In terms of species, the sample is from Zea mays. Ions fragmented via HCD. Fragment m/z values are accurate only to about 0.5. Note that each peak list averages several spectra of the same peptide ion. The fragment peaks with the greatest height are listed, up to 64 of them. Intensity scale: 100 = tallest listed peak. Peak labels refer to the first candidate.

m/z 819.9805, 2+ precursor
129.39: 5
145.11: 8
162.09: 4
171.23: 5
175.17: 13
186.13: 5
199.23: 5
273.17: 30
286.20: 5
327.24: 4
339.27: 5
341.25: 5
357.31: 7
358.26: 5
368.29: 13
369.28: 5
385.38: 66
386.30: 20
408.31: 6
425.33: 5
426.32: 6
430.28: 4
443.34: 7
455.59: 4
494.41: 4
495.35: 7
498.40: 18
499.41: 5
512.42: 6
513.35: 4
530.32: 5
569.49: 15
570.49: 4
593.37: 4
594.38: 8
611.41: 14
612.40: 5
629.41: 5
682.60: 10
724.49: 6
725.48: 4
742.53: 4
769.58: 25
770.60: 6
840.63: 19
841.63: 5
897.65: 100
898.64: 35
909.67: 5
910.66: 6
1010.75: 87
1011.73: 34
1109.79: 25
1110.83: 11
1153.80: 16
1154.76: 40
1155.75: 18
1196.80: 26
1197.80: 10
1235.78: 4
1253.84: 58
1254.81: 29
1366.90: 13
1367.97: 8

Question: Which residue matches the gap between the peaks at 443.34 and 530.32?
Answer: Gap: 86.98 | Match: serine (S) | Residue mass: 87.03

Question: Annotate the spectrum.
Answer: {"b2": 145.11, "y1": 175.17, "b3": 273.17, "b4-H2O or y3-NH3": 368.29, "y3": 385.38, "b4": 386.30, "b5-H2O": 425.33, "b5-NH3": 426.32, "b5": 443.34, "y4": 498.40, "y4 13C": 499.41, "b6-H2O": 512.42, "b6": 530.32, "y5": 569.49, "y5 13C": 570.49, "b7-H2O": 611.41, "b7": 629.41, "y6": 682.60, "b8-H2O": 724.49, "b8": 742.53, "y7": 769.58, "y7 13C": 770.60, "y8": 840.63, "y8 13C": 841.63, "y9": 897.65, "y9 13C": 898.64, "y10": 1010.75, "y10 13C": 1011.73, "y11": 1109.79, "y11 13C": 1110.83, "y12": 1196.80, "y12 13C": 1197.80, "y13-H2O": 1235.78, "y13": 1253.84, "b14": 1254.81, "y14": 1366.90, "y14 13C": 1367.97}

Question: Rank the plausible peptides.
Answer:
  SGQLGSVLGASLAIPLR	99%

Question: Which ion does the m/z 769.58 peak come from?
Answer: For m/z 769.58, the assignment is y7: the last 7 residues (SLAIPLR), charge 1+.

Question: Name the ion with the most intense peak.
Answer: m/z 897.65 is y9: the last 9 residues (GASLAIPLR), charge 1+.

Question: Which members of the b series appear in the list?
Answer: b2, b3, b4, b5, b6, b7, b8 and b14.

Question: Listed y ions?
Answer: y1, y3, y4, y5, y6, y7, y8, y9, y10, y11, y12, y13 and y14.